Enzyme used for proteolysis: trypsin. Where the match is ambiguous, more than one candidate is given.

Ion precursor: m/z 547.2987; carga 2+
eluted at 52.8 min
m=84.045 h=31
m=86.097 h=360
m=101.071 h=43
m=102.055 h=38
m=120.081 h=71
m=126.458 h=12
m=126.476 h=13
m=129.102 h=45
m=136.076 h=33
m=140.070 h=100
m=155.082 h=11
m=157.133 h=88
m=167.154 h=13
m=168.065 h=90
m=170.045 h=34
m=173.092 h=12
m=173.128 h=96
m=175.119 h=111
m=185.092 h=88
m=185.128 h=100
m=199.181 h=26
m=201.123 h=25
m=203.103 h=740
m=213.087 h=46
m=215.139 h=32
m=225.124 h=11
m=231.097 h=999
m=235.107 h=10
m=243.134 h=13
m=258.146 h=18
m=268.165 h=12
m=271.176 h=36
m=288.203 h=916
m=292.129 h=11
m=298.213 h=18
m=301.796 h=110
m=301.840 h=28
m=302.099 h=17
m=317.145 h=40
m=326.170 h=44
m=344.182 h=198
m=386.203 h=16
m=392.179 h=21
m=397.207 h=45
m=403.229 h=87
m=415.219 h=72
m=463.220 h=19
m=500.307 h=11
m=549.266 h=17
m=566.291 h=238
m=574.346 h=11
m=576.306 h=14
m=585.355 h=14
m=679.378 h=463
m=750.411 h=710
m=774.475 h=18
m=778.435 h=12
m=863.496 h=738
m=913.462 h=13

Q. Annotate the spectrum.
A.
175.119 → y1+ +R
288.203 → y2+ +I
403.229 → y3+ +D
566.291 → y4+ +Y
679.378 → y5+ +L
750.411 → y6+ +A
863.496 → y7+ +L
231.097 → b2+ +TE
344.182 → b3+ +L
415.219 → b4+ +A
271.176 → y2-NH3+
386.203 → y3-NH3+
549.266 → y4-NH3+
213.087 → b2-H2O+
326.170 → b3-H2O+
397.207 → b4-H2O+
203.103 → a2+
157.133 → internal LA-CO
185.128 → internal LA
215.139 → internal EL-CO
225.124 → internal EL-H2O
243.134 → internal EL
298.213 → internal LAL
392.179 → internal LYD
463.220 → internal ALYD
84.045 → imm. E-H2O
86.097 → imm. L/I
102.055 → imm. E
136.076 → imm. Y

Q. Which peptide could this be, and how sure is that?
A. TELALYDIR (confidence 0.99)

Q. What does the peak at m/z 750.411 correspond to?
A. m/z 750.411 is y6+: the last 6 residues (ALYDIR), charge 1+.

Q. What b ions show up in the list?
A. b2, b3 and b4.

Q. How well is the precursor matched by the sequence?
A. Referenced to the computed m/z of 547.2980, the error is +1.2 ppm.

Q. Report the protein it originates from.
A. Malate dehydrogenase (SMACR_08400, A0A8S8ZBS2), residues 45 to 53.